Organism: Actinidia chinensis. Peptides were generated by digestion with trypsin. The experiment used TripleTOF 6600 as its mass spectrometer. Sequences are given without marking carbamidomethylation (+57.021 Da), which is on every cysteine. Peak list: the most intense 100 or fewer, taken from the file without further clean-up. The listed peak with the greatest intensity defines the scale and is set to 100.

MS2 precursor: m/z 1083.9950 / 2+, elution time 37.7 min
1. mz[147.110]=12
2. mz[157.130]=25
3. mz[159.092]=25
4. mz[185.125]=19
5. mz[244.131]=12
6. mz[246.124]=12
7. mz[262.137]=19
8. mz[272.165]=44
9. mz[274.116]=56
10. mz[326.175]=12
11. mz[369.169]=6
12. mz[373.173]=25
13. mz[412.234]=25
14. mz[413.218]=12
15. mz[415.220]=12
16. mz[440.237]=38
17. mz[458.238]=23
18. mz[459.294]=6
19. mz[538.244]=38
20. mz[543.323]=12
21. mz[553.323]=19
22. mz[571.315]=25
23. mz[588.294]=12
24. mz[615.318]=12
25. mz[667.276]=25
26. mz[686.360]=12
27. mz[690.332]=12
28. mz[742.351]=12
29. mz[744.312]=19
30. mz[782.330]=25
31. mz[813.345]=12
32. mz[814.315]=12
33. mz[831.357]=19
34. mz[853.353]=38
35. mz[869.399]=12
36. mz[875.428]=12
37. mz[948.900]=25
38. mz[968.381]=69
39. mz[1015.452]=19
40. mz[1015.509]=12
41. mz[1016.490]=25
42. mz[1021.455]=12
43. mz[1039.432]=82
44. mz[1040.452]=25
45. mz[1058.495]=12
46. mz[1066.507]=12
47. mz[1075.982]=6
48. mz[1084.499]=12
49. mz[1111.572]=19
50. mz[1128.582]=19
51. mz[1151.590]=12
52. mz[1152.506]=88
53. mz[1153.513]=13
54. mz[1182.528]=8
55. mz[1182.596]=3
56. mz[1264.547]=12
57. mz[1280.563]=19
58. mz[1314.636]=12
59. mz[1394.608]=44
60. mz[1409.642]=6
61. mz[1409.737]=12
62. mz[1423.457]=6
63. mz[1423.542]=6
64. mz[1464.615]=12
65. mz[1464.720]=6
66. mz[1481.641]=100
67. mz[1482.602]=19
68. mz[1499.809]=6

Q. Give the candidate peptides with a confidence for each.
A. AISWLDSNQLADADEFEDK
Estimated confidence: confident, 99%

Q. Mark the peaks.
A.
147.110: y(1)
159.092: Imm-W
185.125: b(2)
244.131: y(2)-H2O
262.137: y(2)
272.165: b(3)
373.173: y(3)-H2O
440.237: b(4)-H2O
458.238: b(4)
538.244: y(4)
553.323: b(5)-H2O
571.315: b(5)
686.360: b(6)
782.330: y(6)
853.353: y(7)
869.399: b(8)-H2O
968.381: y(8)
1039.432: y(9)
1128.582: b(10)
1152.506: y(10)
1153.513: y(10) M+1
1182.596: b(11)-NH3
1280.563: y(11)
1314.636: b(12)
1394.608: y(12)
1464.615: y(13)-NH3
1481.641: y(13)

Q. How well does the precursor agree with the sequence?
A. The m/z should be 1083.9949 in theory, so the error is +0.1 ppm.

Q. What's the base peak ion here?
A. m/z 1481.641 is assigned as y(13), that is, the last 13 residues (SNQLADADEFEDK), charge 1+.

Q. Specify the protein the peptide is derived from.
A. Heat shock protein 70 family protein (CEY00_Acc32322, A0A2R6P7V0), residues 583 to 601.

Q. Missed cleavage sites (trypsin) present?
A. No missed cleavages.